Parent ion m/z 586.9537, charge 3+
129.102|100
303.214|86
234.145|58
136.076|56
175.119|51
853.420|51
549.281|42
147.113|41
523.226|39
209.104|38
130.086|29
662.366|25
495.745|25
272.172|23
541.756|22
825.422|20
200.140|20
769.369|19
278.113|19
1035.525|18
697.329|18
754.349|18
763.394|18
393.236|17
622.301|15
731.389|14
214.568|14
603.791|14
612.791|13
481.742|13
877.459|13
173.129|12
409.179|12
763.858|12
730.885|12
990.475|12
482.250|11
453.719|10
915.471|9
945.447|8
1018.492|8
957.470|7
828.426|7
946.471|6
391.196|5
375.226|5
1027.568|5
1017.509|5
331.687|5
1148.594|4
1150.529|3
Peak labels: 129.102 (y1-H2O) | 234.145 (y2) | 136.076 (Y immonium) | 853.420 (b7) | 147.113 (y1) | 130.086 (y1-NH3) | 495.745 (b8²⁺) | 825.422 (a7) | 769.369 (y7) | 697.329 (b5) | 754.349 (b6) | 622.301 (y6) | 603.791 (b10-H2O²⁺) | 612.791 (b10²⁺) | 990.475 (b8) | 453.719 (y8²⁺)
Putative peptide: VYRYDGVHFSVSDSK (prob. 99%)
Modified residues: none; Chemical formula: C79H115N21O25; Matched intensity: 45%; Cleavages seen: 8 of 14; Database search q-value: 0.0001; From protein: Histone-lysine N-methyltransferase SETD1A (Setd1a, E9PYH6); Protein positions: 39-53; Precursor neutral mass: 1757.839 Da

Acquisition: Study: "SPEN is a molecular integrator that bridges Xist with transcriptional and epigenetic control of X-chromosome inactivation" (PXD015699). The sample derives from Mus musculus. Enzyme: trypsin. Instrument: Q Exactive HF-X; fragmentation: HCD.